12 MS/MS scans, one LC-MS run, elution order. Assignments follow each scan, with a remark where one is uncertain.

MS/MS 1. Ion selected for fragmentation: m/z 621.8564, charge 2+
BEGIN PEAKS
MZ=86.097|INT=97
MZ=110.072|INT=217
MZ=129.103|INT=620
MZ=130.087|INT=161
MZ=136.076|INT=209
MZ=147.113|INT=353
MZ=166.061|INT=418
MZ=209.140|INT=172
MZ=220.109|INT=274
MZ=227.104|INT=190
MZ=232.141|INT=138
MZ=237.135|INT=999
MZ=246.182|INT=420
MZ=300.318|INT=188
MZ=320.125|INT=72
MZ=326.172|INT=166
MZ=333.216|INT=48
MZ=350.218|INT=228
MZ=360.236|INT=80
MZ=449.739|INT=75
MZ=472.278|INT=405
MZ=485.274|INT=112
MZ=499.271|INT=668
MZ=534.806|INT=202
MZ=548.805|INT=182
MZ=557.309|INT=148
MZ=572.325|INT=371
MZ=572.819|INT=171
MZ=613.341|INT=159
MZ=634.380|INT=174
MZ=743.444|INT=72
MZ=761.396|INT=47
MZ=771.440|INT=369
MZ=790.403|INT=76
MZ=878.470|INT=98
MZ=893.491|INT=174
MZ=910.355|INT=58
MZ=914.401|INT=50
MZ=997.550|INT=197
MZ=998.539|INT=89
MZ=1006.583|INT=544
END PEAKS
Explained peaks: {"147.113": "y1 +K", "246.182": "y2 +V", "472.278": "y4 +PE", "893.491": "y7 +QRH", "1006.583": "y8 +L", "572.325": "y9++ +H", "237.135": "b2 +VH", "350.218": "b3 +L", "634.380": "b5 +QR", "771.440": "b6 +H", "499.271": "b8++ +PE", "548.805": "b9++ +V", "129.103": "y1-H2O", "130.087": "y1-NH3", "209.140": "a2", "743.444": "a6", "613.341": "precursor-NH3++", "227.104": "int. PE", "326.172": "int. PEV", "86.097": "Imm-L/I", "110.072": "Imm-H"}
Putative peptide: VHLQRHPEVK
Est. probability: 99%

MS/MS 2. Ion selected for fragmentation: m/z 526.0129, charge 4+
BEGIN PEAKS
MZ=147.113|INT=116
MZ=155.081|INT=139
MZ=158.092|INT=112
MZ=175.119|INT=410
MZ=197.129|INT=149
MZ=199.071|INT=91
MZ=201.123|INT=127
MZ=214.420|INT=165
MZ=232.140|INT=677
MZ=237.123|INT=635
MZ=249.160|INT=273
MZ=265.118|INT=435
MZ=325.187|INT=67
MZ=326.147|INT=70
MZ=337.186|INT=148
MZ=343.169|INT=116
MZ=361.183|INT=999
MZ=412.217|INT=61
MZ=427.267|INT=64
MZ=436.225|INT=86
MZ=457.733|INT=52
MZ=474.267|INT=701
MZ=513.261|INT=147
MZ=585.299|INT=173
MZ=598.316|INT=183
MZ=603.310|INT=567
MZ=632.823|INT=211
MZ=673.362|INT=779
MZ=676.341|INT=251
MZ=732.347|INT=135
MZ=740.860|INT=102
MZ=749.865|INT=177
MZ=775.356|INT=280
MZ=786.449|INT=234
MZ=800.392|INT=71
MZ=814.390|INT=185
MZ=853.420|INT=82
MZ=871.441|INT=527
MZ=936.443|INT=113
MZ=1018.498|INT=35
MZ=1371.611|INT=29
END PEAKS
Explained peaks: {"175.119": "y1 +R", "232.140": "y2 +G", "361.183": "y3 +E", "474.267": "y4 +I", "603.310": "y5 +E", "732.347": "y6 +E", "427.267": "b5", "871.441": "b9", "436.225": "b9++", "513.261": "b11++ +PG", "598.316": "b13++ +LG", "749.865": "b16++ +SSE", "814.390": "b17++ +E", "158.092": "y1-NH3", "343.169": "y3-H2O", "585.299": "y5-H2O", "632.823": "b14-H2O++", "676.341": "b15-H2O++", "740.860": "b16-H2O++", "155.081": "int. PG", "325.187": "int. PGLG", "412.217": "int. PGLGS"}
Putative peptide: KGAGLGYSHPGLGSSEEIEGR
Est. probability: 99%

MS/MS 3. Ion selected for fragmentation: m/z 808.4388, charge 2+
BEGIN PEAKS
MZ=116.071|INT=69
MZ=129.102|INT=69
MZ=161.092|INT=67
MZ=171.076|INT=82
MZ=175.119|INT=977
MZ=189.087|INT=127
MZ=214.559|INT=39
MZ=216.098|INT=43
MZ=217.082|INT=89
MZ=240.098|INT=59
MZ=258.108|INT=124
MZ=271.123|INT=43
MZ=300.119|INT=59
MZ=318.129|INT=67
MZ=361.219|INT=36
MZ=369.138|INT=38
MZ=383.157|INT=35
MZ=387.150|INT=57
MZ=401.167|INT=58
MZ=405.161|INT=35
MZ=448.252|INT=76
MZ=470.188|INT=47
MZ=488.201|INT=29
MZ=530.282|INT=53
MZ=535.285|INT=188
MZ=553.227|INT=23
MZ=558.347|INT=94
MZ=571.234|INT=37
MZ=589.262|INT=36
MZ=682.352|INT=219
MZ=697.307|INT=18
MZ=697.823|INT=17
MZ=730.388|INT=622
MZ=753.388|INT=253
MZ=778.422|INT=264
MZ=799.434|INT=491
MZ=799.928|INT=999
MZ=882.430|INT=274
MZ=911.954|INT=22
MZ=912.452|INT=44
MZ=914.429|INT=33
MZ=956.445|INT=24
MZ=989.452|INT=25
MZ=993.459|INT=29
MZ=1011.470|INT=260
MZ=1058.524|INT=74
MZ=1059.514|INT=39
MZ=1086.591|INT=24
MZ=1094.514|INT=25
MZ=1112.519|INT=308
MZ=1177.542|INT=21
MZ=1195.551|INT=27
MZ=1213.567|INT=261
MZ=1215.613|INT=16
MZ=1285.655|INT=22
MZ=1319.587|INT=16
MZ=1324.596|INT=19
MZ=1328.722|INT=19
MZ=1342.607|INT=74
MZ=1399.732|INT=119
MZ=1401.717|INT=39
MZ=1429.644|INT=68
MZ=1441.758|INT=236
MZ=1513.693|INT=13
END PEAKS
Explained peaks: {"175.119": "y1 +R", "558.347": "y5", "1086.591": "y10", "1328.722": "y12 +LE", "530.282": "b4", "1058.524": "b9", "1285.655": "b12 +GVA", "1441.758": "b13 +R", "535.285": "y10-NH3++", "271.123": "b2-NH3", "912.452": "b8-NH3", "799.434": "precursor-H2O++", "799.928": "precursor-NH3++", "216.098": "int. SQ"}
Putative peptide: MRLEASQLEGVARR
Est. probability: 90%
Looks chimeric with: STSETTEEAFSSSVR [z=2] - b2 189.087, y3 361.219, b4 405.161, y4 448.252, y6 682.352, y7 753.388, y8 882.430, y9 1011.470, y10 1112.519, y11 1213.567, y12 1342.607, y13 1429.644

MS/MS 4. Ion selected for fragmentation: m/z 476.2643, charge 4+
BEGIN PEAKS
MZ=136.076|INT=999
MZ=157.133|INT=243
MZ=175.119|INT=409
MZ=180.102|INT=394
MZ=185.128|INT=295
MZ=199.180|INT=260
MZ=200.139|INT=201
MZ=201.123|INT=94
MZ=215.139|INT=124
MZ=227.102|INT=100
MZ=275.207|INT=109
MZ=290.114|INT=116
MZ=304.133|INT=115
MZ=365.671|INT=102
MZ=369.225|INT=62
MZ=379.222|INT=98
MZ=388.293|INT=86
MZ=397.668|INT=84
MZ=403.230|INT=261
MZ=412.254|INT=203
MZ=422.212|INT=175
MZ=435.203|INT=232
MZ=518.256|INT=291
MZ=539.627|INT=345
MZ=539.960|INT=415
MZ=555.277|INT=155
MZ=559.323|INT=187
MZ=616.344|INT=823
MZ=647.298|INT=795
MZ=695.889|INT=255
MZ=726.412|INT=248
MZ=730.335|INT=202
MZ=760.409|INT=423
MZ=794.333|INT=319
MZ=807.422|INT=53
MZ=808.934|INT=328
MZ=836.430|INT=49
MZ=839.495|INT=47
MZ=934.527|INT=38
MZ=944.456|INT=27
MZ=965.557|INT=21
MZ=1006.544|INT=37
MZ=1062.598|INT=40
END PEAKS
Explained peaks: {"175.119": "y1 +R", "555.277": "y4 +HGW", "695.889": "y11++", "760.409": "y12++ +E", "808.934": "y13++ +P", "539.627": "y13+++", "185.128": "b2 +IA", "157.133": "a2", "539.960": "y13+++ iso1"}
Putative peptide: IATPEEVRLPLQHGWR
Est. probability: 90%

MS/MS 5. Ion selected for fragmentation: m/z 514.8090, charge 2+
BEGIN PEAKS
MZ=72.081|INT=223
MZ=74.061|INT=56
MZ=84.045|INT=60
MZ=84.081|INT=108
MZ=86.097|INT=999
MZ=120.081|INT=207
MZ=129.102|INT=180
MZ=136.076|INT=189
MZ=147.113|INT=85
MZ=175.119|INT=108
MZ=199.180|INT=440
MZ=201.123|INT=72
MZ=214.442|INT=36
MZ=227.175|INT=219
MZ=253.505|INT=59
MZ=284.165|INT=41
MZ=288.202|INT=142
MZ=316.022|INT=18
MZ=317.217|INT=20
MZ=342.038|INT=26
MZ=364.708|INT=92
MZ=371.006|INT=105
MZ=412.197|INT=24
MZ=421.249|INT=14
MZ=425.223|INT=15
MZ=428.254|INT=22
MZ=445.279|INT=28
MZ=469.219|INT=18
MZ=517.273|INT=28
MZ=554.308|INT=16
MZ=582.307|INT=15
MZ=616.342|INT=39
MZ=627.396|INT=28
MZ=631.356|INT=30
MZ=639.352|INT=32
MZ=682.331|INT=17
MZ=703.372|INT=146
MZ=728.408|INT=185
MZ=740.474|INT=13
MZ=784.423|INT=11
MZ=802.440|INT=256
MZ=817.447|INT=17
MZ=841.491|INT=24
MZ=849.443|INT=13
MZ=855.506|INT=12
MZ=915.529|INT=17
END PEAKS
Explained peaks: {"175.119": "y1 +R", "288.202": "y2 +L", "517.273": "y4 +ND", "616.342": "y5 +V", "703.372": "y6 +S", "802.440": "y7 +V", "915.529": "y8 +I", "227.175": "b2 +LI", "199.180": "a2", "72.081": "Imm-V", "86.097": "Imm-L/I"}
Putative peptide: LIVSVNDLR
Est. probability: 99%
Looks chimeric with: TSLPWQGLK [z=2] - y1 147.113, y3 317.217, y4 445.279, y5 631.356, y6 728.408, y7 841.491

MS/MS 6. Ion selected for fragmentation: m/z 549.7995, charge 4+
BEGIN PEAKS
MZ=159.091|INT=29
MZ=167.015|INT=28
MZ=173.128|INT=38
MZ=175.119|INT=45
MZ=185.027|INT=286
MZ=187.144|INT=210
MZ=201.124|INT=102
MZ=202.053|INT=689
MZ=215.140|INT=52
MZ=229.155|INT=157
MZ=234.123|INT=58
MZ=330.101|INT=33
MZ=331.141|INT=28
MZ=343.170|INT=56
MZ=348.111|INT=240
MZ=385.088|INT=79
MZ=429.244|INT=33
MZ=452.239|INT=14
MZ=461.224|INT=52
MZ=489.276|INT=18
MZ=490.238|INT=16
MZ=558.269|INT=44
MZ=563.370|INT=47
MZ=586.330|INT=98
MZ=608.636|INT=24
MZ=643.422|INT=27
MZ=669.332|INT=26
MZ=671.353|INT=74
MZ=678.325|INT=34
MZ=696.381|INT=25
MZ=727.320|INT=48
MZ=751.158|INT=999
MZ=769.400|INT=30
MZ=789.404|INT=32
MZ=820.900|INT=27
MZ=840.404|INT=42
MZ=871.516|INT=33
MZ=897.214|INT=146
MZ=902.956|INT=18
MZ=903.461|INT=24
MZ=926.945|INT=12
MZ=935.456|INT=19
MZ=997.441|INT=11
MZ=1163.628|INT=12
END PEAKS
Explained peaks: {"187.144": "y3++ +LLK", "643.422": "y5 +NR", "343.170": "b3 +RAD", "490.238": "b4 +F", "678.325": "b6 +ST", "461.224": "b8++ +KD", "608.636": "b15+++", "903.461": "b15-H2O++"}
Putative peptide: RADFSTKDIYQDLNRLLK
Est. probability: 90%

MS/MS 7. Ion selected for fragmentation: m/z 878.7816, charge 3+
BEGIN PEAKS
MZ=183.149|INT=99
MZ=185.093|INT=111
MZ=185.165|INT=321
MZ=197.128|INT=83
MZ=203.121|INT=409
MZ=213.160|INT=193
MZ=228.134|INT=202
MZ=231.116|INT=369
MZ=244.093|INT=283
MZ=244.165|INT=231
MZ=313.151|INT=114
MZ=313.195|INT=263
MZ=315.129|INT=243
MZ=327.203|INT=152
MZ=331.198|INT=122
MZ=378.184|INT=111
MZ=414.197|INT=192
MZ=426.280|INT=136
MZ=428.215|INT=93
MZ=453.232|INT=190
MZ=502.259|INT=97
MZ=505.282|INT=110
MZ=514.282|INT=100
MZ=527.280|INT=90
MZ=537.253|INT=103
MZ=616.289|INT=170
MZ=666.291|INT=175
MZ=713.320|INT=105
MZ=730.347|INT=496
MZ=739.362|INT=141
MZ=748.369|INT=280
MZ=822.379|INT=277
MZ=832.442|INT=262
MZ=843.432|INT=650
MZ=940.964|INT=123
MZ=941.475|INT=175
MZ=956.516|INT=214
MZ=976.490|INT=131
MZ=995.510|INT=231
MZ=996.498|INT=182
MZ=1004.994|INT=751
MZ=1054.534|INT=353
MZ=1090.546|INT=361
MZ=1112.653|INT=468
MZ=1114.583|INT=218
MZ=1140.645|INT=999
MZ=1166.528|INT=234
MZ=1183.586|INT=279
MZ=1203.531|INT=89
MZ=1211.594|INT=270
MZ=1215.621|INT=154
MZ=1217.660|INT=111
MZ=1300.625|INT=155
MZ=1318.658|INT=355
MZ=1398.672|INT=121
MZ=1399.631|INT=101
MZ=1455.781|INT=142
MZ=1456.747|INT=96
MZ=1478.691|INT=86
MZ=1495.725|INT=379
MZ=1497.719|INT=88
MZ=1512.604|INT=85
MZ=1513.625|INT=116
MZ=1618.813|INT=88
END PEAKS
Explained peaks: {"1217.660": "y10", "1455.781": "y12 +HT", "1618.813": "y13 +Y", "940.964": "y15++ +MM", "976.490": "y16++ +A", "1004.994": "y17++ +G", "1054.534": "y18++ +V", "1211.594": "y21++ +NEA", "213.160": "b2 +VL", "327.203": "b3 +N", "527.280": "b5 +EA", "616.289": "y5-NH3", "996.498": "y17-NH3++", "1399.631": "b13-H2O", "185.165": "a2", "228.134": "int. AVG", "315.129": "int. NEA", "414.197": "int. NEAV", "428.215": "int. LNEA"}
Putative peptide: VLNEAVGAMMYHTITLTREDLEK
Est. probability: 90%

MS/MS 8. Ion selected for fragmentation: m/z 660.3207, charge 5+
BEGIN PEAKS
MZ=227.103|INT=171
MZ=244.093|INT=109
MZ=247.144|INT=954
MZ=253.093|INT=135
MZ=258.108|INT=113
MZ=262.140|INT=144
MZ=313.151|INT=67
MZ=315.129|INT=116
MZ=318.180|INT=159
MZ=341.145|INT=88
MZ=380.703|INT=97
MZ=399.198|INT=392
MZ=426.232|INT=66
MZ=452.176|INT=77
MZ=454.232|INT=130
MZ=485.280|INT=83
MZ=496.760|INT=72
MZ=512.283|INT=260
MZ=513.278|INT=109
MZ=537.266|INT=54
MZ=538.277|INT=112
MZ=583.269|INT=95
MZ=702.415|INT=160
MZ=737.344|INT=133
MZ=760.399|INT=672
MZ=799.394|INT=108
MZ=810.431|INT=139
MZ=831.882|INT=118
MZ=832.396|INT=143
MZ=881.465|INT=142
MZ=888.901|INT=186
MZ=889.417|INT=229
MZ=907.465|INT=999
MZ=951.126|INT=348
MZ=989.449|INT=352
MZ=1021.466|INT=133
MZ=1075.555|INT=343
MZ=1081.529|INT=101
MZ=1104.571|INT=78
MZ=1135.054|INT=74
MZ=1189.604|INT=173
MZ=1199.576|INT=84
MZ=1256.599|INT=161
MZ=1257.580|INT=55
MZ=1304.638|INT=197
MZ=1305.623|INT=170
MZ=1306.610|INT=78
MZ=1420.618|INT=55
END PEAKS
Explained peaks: {"262.140": "y2 +DK", "399.198": "y3 +H", "512.283": "y4 +L", "760.399": "y6 +TF", "380.703": "y6++", "907.465": "y7 +F", "454.232": "y7++", "1075.555": "y9 +PA", "538.277": "y9++", "1189.604": "y10 +N", "1304.638": "y11 +D", "1021.466": "y17++", "1135.054": "y19++ +KV", "1199.576": "y20++ +E", "951.126": "y25+++", "247.144": "b2 +FV", "318.180": "b3 +A", "227.103": "int. PE", "244.093": "int. EGG", "253.093": "int. HD", "258.108": "int. AEG", "315.129": "int. AEGG", "341.145": "int. EGGP"}
Putative peptide: FVAEGGPELEKVAMEDYKDNPAFTFLHDK
Est. probability: 99%

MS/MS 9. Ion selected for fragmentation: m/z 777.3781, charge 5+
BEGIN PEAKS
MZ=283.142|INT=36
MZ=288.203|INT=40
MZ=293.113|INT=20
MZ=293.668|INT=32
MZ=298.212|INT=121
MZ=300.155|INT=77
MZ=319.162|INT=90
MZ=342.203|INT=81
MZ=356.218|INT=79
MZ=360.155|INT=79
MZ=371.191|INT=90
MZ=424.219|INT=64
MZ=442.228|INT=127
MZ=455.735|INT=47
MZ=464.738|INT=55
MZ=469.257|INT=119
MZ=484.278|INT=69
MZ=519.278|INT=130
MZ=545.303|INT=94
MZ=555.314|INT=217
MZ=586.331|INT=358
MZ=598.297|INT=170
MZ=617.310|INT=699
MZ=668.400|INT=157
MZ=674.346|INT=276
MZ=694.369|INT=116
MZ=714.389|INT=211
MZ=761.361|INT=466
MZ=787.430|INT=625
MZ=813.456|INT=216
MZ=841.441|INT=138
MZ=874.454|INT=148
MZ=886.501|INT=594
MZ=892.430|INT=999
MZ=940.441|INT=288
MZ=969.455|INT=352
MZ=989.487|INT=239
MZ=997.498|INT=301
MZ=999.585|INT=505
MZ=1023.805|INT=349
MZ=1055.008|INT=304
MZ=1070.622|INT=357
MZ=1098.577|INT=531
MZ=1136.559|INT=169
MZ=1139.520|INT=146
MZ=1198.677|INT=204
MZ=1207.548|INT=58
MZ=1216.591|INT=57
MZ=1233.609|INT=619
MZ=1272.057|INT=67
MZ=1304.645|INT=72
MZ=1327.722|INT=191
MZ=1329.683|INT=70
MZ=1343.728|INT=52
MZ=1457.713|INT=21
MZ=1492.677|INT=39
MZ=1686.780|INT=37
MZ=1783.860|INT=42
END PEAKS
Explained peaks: {"469.257": "y3 +FFR", "598.297": "y4 +E", "761.361": "y5 +Y", "874.454": "y6 +L", "298.212": "b3 +LLA", "668.400": "b7"}
Putative peptide: LLAAVEAFYSPPSHDRPRNSEGWEQNGLYEFFR
Est. probability: 60%
Looks chimeric with: LLEQALVIEEQLR [z=2] - y2 288.203, b3 356.218, b4 484.278, y4 545.303, b5 555.314, y5 674.346, y6 787.430, y7 886.501, y8 999.585, y9 1070.622, y10 1198.677, y11 1327.722

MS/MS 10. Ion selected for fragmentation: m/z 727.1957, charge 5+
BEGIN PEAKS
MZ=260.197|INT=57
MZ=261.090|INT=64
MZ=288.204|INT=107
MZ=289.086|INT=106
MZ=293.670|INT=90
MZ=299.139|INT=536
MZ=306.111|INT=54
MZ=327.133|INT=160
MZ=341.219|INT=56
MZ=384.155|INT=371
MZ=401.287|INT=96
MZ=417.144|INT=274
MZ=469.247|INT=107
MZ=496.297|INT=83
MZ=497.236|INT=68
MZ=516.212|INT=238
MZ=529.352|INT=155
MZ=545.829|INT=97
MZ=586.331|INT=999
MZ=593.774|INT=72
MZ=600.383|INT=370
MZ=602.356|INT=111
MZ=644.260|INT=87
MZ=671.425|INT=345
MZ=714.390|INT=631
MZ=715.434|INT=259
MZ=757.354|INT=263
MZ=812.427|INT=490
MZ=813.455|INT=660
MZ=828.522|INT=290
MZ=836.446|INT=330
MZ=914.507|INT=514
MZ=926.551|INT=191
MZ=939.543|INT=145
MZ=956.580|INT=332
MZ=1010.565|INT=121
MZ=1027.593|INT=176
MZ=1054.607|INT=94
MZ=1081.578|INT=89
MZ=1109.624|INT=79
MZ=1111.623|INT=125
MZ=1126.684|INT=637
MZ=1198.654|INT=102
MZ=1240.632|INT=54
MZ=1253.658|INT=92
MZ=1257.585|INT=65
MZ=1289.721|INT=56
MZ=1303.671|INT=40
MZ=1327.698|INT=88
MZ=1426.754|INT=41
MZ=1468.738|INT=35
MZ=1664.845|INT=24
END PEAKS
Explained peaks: {"288.204": "y2 +LR", "401.287": "y3 +I", "529.352": "y4 +Q", "600.383": "y5 +A", "671.425": "y6 +A", "914.507": "y8 +NE", "1027.593": "y9 +L", "1081.578": "b20++", "812.427": "b23+++ +TGD", "1253.658": "b24++ +A", "1010.565": "y9-NH3", "1109.624": "y10-NH3"}
Putative peptide: ANQTKEGLPVALEKHILGFDTGDAVLNEAAQILR
Est. probability: 90%
Looks chimeric with: YYGLQILENVIK [z=2] - y2 260.197, b2 327.133, b3 384.155, y5 602.356, y6 715.434, y7 828.522, y8 956.580, y10 1126.684

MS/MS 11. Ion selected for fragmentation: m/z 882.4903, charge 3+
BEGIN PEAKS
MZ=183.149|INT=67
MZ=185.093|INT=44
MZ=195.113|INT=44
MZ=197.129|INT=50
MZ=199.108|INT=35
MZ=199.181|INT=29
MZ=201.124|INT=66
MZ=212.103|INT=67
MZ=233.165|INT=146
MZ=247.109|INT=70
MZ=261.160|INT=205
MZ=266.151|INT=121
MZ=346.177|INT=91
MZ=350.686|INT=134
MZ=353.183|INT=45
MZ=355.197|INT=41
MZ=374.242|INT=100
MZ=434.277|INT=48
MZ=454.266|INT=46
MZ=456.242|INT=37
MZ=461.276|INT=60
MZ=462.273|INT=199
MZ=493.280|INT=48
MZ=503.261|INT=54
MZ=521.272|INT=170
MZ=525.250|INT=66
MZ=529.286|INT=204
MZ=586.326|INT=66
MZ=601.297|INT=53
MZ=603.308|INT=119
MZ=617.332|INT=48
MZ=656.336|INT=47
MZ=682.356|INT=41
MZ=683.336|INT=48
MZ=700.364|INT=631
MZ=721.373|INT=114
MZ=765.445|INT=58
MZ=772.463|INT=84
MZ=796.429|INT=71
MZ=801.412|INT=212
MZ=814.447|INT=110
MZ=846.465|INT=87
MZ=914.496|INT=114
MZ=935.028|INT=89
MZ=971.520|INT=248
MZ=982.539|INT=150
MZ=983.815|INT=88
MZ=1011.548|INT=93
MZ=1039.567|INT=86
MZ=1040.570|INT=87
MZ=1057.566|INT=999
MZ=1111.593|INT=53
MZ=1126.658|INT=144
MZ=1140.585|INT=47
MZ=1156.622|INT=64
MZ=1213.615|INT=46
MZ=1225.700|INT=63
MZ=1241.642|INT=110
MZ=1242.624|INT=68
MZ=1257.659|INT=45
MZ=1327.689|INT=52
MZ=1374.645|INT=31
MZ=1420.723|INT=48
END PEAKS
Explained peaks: {"846.465": "y9", "1057.566": "y11 +PN", "529.286": "y11++", "1156.622": "y12 +V", "1257.659": "y13 +T", "1420.723": "y14 +Y", "261.160": "b2 +LF", "374.242": "b3 +L", "461.276": "b4 +S", "772.463": "b7 +PLT", "1126.658": "b11", "1225.700": "b12 +V", "1039.567": "y11-H2O", "233.165": "a2", "355.197": "int. PSAV", "454.266": "int. PSAVV", "617.332": "int. PSAVVY", "1040.570": "y11-H2O iso1"}
Putative peptide: LFLSPLTPSAVVYTVPNSGQTVGAVK
Est. probability: 90%

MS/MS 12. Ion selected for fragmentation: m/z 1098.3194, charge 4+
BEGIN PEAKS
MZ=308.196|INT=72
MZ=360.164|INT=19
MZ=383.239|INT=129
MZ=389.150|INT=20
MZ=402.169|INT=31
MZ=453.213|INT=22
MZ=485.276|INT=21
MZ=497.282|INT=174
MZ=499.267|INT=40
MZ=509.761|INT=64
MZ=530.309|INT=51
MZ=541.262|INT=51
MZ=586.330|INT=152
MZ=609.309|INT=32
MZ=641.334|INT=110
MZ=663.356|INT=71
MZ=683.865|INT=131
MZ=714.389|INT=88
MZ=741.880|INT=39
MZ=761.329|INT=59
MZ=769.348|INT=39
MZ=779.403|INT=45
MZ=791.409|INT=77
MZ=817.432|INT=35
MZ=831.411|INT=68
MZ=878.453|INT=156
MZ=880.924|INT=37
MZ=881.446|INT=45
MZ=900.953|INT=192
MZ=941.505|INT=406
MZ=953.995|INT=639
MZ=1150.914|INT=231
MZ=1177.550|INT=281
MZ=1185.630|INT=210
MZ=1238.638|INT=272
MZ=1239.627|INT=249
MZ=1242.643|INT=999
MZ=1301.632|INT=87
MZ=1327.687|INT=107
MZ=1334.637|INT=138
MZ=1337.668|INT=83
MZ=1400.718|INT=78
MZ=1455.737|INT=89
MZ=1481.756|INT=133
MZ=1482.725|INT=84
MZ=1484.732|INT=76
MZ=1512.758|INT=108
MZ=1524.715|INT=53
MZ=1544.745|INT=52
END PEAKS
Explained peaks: {"383.239": "y3 +HVK", "530.309": "y4 +F", "791.409": "y6 +NF", "878.453": "y7 +S", "1238.638": "y10 +FNV", "683.865": "y11++ +K", "1481.756": "y12 +D", "953.995": "y16++", "499.267": "b4", "941.505": "b8", "779.403": "b13++", "900.953": "b15++ +QD", "1242.643": "b21++", "1512.758": "b26++", "541.262": "int. PTNLD"}
Putative peptide: NLRDLLTDEPFSRQDIITLQDPTNLDKFNVSNFFHVK
Est. probability: 90%

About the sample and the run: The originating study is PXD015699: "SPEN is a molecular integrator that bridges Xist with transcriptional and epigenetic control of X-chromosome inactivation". The biological source of the sample is Mus musculus. Sample conditions: material: nuclear extract; extract: GFP-trap immunoprecipitate. Digestion of the proteins employed trypsin. Instrument: Q Exactive HF-X, HCD.